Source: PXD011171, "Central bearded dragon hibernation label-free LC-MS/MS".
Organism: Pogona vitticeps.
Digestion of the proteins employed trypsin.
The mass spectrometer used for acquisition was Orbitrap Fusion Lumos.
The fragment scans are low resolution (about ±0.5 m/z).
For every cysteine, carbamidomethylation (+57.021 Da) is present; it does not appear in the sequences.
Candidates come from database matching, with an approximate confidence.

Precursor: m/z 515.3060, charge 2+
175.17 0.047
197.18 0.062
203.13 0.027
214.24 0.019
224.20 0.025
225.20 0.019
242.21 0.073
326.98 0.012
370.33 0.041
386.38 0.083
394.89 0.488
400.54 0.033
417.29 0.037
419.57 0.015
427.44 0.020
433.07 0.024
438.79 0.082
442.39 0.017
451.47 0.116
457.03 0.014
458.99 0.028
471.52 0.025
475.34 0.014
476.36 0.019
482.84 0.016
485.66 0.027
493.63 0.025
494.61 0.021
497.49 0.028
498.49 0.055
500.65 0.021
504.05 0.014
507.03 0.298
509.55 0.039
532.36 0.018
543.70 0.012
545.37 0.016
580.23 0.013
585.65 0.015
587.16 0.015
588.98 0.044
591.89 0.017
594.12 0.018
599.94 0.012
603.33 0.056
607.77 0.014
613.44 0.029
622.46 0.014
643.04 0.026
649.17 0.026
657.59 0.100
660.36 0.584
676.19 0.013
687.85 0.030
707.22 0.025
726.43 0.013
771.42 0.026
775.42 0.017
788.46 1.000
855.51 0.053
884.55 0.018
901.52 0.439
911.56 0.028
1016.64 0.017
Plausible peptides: {"KIKGGEIER": 0.99}
PTMs: none | Error: -0.4 ppm | Backbone bonds with an ion: 6 of 8 | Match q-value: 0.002 | From protein: Neurogranin (NRGN, A0A6J0V4Q9) | Location: 45-53 | Organism: Pogona vitticeps | Observed mass: 1028.597 Da | Residues whose order the peaks leave open: G5-E6, I7-E8
Assigned peaks: 175.17 y1; 417.29 y3; 603.33 y5; 660.36 y6; 788.46 y7; 394.89 y7++; 901.52 y8; 451.47 y8++; 242.21 b2; 370.33 b3; 613.44 b6; 855.51 b8; 771.42 y7-NH3; 224.20 b2-H2O; 507.03 precursor-NH3++